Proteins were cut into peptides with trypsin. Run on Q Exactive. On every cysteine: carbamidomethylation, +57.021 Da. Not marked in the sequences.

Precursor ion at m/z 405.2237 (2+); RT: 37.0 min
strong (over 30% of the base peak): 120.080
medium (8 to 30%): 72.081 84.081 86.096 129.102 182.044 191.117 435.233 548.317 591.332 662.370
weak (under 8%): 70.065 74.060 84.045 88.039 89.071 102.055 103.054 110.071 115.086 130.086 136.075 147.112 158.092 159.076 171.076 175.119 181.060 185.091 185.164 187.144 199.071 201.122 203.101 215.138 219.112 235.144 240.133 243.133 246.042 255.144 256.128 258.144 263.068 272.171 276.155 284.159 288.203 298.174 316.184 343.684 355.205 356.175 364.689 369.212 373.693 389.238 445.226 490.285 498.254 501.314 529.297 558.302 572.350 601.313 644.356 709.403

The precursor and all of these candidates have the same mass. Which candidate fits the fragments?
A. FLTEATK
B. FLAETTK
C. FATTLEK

C. Matched ions (b and y): 2 for A, 2 for B and 7 for C.

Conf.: high
Peak annotations: 74.060 [imm(T)] | 84.045 [imm(E-H2O)] | 84.081 [imm(K-NH3)] | 86.096 [imm(L/I)] | 102.055 [imm(E)] | 120.080 [imm(F)] | 129.102 [y1-H2O] | 130.086 [y1-NH3] | 147.112 [y1] | 185.091 [TT-H2O internal] | 187.144 [TL-CO internal] | 191.117 [a2] | 203.101 [TT internal] | 215.138 [TL internal] | 219.112 [b2] | 243.133 [LE internal] | 258.144 [y2-H2O] | 276.155 [y2] | 298.174 [TTL-H2O internal] | 316.184 [TTL internal] | 389.238 [y3] | 445.226 [TTLE internal] | 490.285 [y4] | 591.332 [y5] | 644.356 [y6-H2O] | 662.370 [y6]